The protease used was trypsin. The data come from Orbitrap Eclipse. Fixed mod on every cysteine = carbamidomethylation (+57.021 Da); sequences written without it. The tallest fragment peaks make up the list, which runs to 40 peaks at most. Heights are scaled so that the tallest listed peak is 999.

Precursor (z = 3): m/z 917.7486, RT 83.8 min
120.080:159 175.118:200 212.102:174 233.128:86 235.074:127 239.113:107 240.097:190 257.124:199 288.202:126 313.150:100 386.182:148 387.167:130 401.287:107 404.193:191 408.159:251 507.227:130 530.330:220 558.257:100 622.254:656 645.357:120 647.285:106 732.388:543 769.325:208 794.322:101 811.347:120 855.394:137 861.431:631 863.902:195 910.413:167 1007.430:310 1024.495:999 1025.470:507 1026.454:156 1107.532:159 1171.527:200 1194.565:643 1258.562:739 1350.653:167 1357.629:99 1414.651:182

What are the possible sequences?
QQFPYM[+15.9949]VDPNTGVSM[+15.9949]YESDEIIR
Chance of being right: 99%

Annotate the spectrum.
120.080,immonium F
175.118,y1
212.102,internal PN
235.074,internal SM[+15.9949]
239.113,b2-18
240.097,b2-17
257.124,b2
288.202,y2
313.150,internal PNT
386.182,b3-18
387.167,b3-17
401.287,y3
404.193,b3
408.159,internal PYM[+15.9949]
507.227,internal PYM[+15.9949]V
530.330,y4
622.254,internal PYM[+15.9949]VD
645.357,y5
647.285,b5-17
732.388,y6
794.322,b6-17
811.347,b6
855.394,y15-17^2
861.431,y7
863.902,y15^2
910.413,b7
1007.430,b8-18
1024.495,y8
1107.532,y9-64
1171.527,y9
1194.565,y10-64
1258.562,y10
1350.653,y12-64
1357.629,y11
1414.651,y12